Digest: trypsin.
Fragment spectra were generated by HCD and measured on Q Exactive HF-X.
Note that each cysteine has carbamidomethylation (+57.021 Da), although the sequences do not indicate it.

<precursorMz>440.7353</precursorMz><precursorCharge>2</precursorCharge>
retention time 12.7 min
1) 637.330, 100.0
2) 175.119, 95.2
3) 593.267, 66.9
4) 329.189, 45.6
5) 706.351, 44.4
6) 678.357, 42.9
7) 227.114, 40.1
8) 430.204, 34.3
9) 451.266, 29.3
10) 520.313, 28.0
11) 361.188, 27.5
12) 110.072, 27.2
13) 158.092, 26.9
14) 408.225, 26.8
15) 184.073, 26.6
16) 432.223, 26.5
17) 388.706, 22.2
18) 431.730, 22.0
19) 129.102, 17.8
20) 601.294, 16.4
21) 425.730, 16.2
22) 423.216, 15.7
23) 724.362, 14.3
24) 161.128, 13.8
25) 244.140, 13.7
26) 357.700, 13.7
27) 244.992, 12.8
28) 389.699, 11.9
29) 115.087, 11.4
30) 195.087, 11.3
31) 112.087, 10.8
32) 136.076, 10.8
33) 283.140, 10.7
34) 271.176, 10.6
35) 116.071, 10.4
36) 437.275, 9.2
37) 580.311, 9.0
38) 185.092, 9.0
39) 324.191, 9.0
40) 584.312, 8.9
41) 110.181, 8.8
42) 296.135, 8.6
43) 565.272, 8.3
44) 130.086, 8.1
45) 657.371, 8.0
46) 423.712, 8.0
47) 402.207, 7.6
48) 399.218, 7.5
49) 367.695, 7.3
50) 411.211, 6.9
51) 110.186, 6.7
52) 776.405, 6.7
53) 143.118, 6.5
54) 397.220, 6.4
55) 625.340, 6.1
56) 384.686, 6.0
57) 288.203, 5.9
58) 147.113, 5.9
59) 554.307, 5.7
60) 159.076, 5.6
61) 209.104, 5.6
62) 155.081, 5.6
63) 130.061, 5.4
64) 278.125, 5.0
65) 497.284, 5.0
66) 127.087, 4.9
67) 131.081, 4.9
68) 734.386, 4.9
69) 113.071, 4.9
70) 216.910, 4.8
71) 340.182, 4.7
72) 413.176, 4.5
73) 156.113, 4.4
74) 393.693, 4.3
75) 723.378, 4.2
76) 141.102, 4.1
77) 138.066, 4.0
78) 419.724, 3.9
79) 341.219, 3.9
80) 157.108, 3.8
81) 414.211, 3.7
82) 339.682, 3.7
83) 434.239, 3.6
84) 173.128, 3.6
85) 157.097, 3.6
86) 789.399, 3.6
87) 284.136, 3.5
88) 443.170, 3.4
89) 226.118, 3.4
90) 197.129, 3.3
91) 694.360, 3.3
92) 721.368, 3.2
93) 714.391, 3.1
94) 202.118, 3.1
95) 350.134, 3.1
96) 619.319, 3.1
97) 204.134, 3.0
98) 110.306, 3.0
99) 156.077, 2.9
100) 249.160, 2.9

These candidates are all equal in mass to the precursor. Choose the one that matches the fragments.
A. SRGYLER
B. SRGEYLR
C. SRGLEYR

B fits best. Ion matches (b and y): 6 for A, 10 for B and 6 for C.

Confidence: 0.99
Marked peaks:
mz,ion
112.087,immonium R-NH3
136.076,immonium Y
157.108,y_1-H2O
158.092,y_1-NH3
175.119,y_1
227.114,b_2-NH3
244.140,b_2
271.176,y_2-NH3
284.136,b_3-NH3
288.203,y_2
350.134,GEY internal
388.706,y_6-NH3++
397.220,y_6++
402.207,a_4
413.176,b_4-NH3
430.204,b_4
431.730,precursor-H2O++
432.223,precursor-NH3++
434.239,y_3-NH3
451.266,y_3
565.272,a_5
580.311,y_4
593.267,b_5
619.319,y_5-H2O
637.330,y_5
678.357,a_6
706.351,b_6
776.405,y_6-NH3